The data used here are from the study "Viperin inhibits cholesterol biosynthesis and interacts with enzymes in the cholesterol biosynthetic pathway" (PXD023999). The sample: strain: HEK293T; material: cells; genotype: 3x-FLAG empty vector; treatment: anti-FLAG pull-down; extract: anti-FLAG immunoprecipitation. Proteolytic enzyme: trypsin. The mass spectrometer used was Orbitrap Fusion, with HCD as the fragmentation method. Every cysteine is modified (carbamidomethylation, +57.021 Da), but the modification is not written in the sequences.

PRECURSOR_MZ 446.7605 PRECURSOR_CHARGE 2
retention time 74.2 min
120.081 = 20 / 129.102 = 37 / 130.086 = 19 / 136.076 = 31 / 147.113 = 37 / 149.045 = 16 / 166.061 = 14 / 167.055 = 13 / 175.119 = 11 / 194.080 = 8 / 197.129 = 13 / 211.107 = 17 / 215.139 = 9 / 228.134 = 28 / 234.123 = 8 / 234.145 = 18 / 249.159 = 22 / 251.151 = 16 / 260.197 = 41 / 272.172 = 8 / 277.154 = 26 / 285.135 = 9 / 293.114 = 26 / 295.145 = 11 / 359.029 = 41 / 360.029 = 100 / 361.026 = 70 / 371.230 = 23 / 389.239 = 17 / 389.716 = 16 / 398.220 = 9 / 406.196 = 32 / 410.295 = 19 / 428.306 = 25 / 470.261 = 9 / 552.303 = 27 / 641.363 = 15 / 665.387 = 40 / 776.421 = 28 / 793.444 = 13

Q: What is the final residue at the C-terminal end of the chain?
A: K = lysine.

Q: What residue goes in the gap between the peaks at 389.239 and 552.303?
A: It works out to 163.064, which fits tyrosine (Y) (residue mass 163.063).

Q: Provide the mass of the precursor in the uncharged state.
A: Subtract 1.00728 from the m/z and multiply the result by 2: 891.506 Da.

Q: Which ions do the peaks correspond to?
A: 147.113 is y1, 260.197 is y2, 389.239 is y3, 552.303 is y4, 665.387 is y5, 793.444 is y6, 228.134 is b2, 129.102 is y1-H2O, 130.086 is y1-NH3, 371.230 is y3-H2O, 776.421 is y6-NH3, 211.107 is b2-NH3, 406.196 is LYE internal, 136.076 is immonium Y

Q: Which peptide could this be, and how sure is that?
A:
- VQLYELK (prob. 0.99)

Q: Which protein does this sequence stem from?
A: Pre-mRNA-splicing factor 38B (PRPF38B, Q5VTL8), residues 74 to 80.

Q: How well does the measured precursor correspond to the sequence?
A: -0.1 ppm, based on a calculated m/z of 446.7606.

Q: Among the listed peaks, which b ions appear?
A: b2.